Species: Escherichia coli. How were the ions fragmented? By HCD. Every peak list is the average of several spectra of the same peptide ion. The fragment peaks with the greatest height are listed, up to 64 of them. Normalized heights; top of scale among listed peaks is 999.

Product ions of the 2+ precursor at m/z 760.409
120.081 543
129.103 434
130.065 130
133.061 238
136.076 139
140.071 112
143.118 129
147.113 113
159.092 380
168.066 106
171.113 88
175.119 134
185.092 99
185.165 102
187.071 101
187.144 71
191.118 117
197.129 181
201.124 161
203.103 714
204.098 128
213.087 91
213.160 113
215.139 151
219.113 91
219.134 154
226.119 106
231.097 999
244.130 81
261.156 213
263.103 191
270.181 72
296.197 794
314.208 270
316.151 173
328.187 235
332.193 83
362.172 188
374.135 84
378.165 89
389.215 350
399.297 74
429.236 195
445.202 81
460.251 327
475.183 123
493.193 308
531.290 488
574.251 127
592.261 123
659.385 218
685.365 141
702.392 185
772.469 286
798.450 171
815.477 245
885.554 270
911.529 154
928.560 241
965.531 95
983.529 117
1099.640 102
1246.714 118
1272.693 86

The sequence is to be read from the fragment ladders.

Converting the precursor at m/z 760.409 (2+) to neutral mass gives 1518.803 Da.

y series, C-terminal end first, starting from the mass of water plus a proton (19.018):
y1 147.113: +128.095 = K
y2 261.156: +114.043 = N
y3 332.193: +71.037 = A
y4 389.215: +57.022 = G
y5 460.251: +71.036 = A
y6 531.290: +71.039 = A
y7 702.392: +171.102 = K(+43.01)
y8 815.477: +113.085 = L/I
y9 928.560: +113.083 = L/I
Delta (MH+ - last y): 591.25 = residues not identified by this step

b ions in order from the N-terminus, measured from a proton (1.007):
b2 231.097: +230.090 = a gap consistent with E + T, or M + V
b3 378.165: +147.068 = F
b4 493.193: +115.028 = D
b5 592.261: +99.068 = V

Reading, N- to C-terminus: [230.090 Da]FDVLLK(carb)AAGANK (unresolved stretches are given as masses). Leu and Ile weigh the same, so both are written L.

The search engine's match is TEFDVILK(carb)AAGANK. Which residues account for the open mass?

Gap 230.090 -> TE (230.090)
Calculated mass 1518.804 Da; observed 1518.803 Da.

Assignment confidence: 0.99
Marked peaks:
immonium F: 120.08
y(1)-H2O: 129.10
y(1): 147.11
internal VI-CO: 185.17
a(2): 203.10
b(2)-H2O: 213.09
internal VI: 213.16
b(2): 231.10
y(2)-NH3: 244.13
y(2): 261.16
internal FD: 263.10
internal DVI: 328.19
y(3): 332.19
internal FDV: 362.17
b(3): 378.17
y(4): 389.22
y(5): 460.25
b(4)-H2O: 475.18
b(4): 493.19
y(6): 531.29
b(5)-H2O: 574.25
b(5): 592.26
y(7)-NH3: 685.37
y(7): 702.39
y(8)-NH3: 798.45
y(8): 815.48
y(9)-NH3: 911.53
y(9): 928.56
y(12)-NH3: 1272.69